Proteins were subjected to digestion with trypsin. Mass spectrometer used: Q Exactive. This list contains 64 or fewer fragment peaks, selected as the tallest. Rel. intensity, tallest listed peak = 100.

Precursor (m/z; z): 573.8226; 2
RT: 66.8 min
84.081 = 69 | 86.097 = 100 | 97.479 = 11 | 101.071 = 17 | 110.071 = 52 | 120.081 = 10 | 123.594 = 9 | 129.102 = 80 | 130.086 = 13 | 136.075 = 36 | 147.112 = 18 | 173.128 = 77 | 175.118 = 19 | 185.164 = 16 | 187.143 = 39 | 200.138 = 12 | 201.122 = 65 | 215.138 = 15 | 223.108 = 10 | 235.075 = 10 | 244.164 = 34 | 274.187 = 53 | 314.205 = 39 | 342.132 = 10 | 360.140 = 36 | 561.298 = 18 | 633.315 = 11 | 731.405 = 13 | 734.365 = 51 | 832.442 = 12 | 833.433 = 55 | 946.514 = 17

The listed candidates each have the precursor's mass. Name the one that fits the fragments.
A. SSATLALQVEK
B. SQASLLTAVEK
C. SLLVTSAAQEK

Answer: C, SLLVTSAAQEK. Counting the matched b and y ions gives 1 for A, 1 for B and 7 for C.

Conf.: 99%
Labelled peaks: Imm-K-NH3 (84.081) | Imm-L/I (86.097) | Imm-Q (101.071) | y1-H2O (129.102) | y1-NH3 (130.086) | y1 (147.112) | a2 (173.128) | b2 (201.122) | b3 (314.205) | y6 (633.315) | y7 (734.365) | y8 (833.433) | y9 (946.514)